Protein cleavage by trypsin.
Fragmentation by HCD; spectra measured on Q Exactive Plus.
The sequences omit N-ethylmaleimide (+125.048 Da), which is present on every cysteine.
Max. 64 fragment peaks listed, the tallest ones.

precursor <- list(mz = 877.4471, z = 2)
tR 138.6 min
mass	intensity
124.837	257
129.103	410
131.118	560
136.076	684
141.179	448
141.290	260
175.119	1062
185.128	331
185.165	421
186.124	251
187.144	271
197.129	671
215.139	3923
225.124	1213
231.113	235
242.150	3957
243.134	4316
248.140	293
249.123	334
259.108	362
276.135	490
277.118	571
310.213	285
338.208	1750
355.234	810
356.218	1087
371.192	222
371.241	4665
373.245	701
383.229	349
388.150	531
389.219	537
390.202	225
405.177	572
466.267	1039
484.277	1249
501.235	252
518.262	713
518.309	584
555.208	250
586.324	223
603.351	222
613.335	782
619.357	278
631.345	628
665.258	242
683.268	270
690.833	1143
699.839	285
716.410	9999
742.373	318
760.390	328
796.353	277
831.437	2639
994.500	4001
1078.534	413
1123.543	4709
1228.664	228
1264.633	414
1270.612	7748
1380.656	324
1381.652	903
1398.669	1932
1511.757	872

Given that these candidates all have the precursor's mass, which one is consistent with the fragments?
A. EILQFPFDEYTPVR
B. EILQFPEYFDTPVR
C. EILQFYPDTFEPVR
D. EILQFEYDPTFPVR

The peptide is EILQFEYDPTFPVR (D). Count the b and y ions that match: 11 for A, 11 for B, 11 for C and 17 for D.

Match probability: 0.99
Annotated peaks:
mz,ion
136.076,imm. Y
175.119,y1
197.129,int PV
215.139,a2
225.124,b2-H2O
231.113,int TF-H2O
242.150,int LQ
243.134,b2
248.140,int QF-CO
249.123,int TF
259.108,int FE-H2O
276.135,int QF
277.118,int FE
338.208,b3-H2O
355.234,int ILQ
356.218,b3
371.241,y3
389.219,int LQF
405.177,int QFE
466.267,b4-H2O
484.277,b4
518.262,int LQFE
518.309,y4
555.208,int FEYD
603.351,a5
613.335,b5-H2O
619.357,y5
631.345,b5
690.833,y11-H2O^2+
699.839,y11^2+
716.410,y6
742.373,b6-H2O
760.390,b6
831.437,y7
994.500,y8
1123.543,y9
1270.612,y10
1380.656,y11-H2O
1381.652,y11-NH3
1398.669,y11
1511.757,y12